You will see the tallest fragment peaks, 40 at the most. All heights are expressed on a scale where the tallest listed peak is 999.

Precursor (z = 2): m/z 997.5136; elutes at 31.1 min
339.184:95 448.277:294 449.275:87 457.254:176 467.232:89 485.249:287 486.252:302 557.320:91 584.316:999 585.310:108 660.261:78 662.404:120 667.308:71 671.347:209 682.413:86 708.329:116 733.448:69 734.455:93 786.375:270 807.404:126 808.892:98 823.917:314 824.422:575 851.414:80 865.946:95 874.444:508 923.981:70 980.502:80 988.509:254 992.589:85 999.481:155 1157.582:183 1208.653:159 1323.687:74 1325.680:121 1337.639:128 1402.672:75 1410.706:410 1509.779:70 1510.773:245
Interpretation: FVTHVSDW[Dioxidation]GSLATISTIK (85%); something else (15%)
From protein: Protein CREG1 (Creg1, O88668); Organism: Mus musculus; Precursor neutral mass: 1993.013 Da; Order taken from the database: W8-L11, T13-I14, S15-K18
Fragment matches: 448.277 (y4); 662.404 (y6); 733.448 (y7); 1208.653 (y11); 1323.687 (y12); 1410.706 (y13); 1509.779 (y14); 823.917 (y15 2+); 874.444 (y16 2+); 923.981 (y17 2+); 485.249 (b4); 584.316 (b5); 671.347 (b6); 786.375 (b7); 865.946 (y16-NH3 2+); 467.232 (b4-H2O); 708.329 (b13-H2O 2+); 457.254 (a4); 988.509 (parent-H2O 2+); 824.422 (y15 2+ 13C)

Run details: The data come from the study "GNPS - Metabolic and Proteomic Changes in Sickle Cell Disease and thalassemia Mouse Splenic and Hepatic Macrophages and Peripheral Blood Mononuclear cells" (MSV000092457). Species: Mus musculus. The study asks how macrophage metabolism and proteome are reprogrammed in two mouse models of beta-globin disorders: Berkeley sickle cell mice (Berk-ss) and beta-thalassemia mice (Hbbth3/+). Both are compared with background C57BL6/J mice. Spleen macrophages, liver macrophages and peripheral blood mononuclear cells were profiled by metabolomics and proteomics. The sample: material: spleen macrophages; health: beta-thalassemia; genotype: Hbbth3/+ (heterozygous beta1/beta2 globin deletion). Enzyme used for proteolysis: trypsin. Acquired on timsTOF Pro 2.